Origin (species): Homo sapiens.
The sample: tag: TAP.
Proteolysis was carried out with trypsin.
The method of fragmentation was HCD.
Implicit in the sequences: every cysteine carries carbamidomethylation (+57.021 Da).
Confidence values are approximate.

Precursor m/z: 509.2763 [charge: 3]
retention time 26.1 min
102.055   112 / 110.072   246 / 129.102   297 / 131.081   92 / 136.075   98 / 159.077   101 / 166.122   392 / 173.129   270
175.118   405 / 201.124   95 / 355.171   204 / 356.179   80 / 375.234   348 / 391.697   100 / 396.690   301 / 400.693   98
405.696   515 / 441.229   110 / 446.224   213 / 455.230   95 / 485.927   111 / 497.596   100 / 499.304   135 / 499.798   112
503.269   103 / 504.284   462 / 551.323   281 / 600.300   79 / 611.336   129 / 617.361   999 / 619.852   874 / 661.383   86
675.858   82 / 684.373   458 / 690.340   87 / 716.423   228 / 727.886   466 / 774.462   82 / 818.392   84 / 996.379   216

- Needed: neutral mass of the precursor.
  1524.807 Da, the result of (m/z minus 1.00728) times 3.

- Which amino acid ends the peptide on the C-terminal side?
  Arginine (R)

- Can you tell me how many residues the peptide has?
  Residues: 13.

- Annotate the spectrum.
  102.055 immonium E; 110.072 immonium H; 131.081 a_2; 159.077 b_2; 173.129 internal TV-CO; 175.118 y_1; 201.124 internal TV; 355.171 b_6²⁺; 375.234 y_3; 396.690 b_7-H2O²⁺; 405.696 b_7²⁺; 446.224 b_8-H2O²⁺; 455.230 b_8²⁺; 503.269 prec-H2O³⁺; 504.284 y_4; 551.323 y_9²⁺; 611.336 y_10-NH3²⁺; 617.361 y_5; 619.852 y_10²⁺; 675.858 y_11-NH3²⁺; 684.373 y_11²⁺; 716.423 y_6; 727.886 y_12²⁺

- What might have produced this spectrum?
  ASEHRQTVLESIR
Estimated confidence: high, 99%

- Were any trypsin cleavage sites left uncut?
  1 missed, following R5.